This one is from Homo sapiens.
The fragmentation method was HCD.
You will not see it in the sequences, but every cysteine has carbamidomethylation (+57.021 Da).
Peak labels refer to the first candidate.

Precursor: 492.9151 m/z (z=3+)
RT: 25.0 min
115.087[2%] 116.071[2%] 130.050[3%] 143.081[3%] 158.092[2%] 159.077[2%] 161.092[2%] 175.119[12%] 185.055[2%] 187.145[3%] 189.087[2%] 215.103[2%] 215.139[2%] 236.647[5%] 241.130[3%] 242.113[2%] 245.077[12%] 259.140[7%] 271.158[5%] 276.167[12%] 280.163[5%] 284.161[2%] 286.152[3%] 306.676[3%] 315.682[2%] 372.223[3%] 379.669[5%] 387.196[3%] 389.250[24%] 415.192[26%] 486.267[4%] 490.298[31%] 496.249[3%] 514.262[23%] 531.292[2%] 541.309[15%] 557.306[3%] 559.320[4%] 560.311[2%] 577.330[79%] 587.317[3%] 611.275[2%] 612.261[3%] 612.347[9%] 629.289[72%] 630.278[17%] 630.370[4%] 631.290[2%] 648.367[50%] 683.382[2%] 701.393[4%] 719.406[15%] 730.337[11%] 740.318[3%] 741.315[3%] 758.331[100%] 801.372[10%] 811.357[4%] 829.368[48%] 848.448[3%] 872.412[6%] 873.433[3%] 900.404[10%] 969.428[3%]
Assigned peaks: 175.119 = y1; 276.167 = y2; 389.250 = y3; 490.298 = y4; 577.330 = y5; 648.367 = y6; 719.406 = y7; 848.448 = y8; 286.152 = b2; 415.192 = b3; 514.262 = b4; 629.289 = b5; 758.331 = b6; 379.669 = b6++; 829.368 = b7; 900.404 = b8; 158.092 = y1-NH3; 259.140 = y2-NH3; 372.223 = y3-NH3; 236.647 = y4-H2O++; 559.320 = y5-H2O; 280.163 = y5-H2O++; 315.682 = y6-H2O++; 701.393 = y7-H2O; 496.249 = b4-H2O; 611.275 = b5-H2O; 612.261 = b5-NH3; 740.318 = b6-H2O; 811.357 = b7-H2O; 969.428 = b9-H2O; 387.196 = a3; 486.267 = a4; 730.337 = a6; 801.372 = a7; 872.412 = a8; 115.087 = internal AA-CO; 143.081 = internal AA; 159.077 = internal AS; 161.092 = internal ST-CO; 187.145 = internal TL-CO; 189.087 = internal ST; 215.103 = internal VD; 215.139 = internal TL; 245.077 = internal DE
Shortlist:
1. REEVDEAASTLTR | 0.99
Modifications: none
Error: +1.3 ppm
Share of listed intensity explained: 88%
Protein match: F-box only protein 4 (FBXO4, Q9UKT5)
Protein's organism: Homo sapiens
Order not fixed by the main ion series: R1-E2